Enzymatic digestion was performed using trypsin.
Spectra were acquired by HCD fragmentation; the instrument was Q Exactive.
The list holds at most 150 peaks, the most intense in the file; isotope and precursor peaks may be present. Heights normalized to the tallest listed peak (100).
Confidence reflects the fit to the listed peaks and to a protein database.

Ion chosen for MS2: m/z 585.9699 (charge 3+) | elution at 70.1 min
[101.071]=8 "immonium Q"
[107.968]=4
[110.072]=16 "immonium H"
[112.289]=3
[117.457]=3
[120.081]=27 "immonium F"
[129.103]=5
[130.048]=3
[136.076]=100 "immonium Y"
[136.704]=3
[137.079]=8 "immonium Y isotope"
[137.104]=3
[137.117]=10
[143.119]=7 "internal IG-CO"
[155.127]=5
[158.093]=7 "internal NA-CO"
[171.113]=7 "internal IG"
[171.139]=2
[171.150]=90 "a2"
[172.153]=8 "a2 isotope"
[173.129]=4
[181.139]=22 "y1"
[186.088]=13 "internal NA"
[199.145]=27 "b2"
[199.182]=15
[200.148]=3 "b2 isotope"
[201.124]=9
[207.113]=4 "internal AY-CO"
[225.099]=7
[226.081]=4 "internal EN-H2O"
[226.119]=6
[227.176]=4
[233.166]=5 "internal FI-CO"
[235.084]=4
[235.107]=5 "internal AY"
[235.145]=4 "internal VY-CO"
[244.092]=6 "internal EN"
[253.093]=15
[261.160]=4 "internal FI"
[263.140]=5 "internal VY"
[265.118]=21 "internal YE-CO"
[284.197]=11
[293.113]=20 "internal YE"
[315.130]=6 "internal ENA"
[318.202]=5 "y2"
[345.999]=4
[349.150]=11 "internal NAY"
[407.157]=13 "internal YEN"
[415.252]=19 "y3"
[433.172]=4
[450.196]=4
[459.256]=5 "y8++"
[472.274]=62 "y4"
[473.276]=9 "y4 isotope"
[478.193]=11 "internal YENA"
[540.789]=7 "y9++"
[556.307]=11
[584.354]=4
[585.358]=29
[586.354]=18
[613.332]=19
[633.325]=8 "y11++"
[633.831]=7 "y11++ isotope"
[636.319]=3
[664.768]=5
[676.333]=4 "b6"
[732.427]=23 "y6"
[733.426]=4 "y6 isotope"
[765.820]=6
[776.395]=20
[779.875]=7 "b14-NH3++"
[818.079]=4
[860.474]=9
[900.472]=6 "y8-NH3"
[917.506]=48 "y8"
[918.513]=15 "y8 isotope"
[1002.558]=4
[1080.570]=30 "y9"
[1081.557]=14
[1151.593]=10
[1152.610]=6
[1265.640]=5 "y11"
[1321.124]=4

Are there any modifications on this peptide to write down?
Yes. On the peptide: a heavy SILAC label on R15.

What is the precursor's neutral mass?
Evaluating 3 × (m/z − 1.00728) gives 1754.888 Da.

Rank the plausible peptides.
VVYENAYGQFIGPHR[+6.0201] - very strong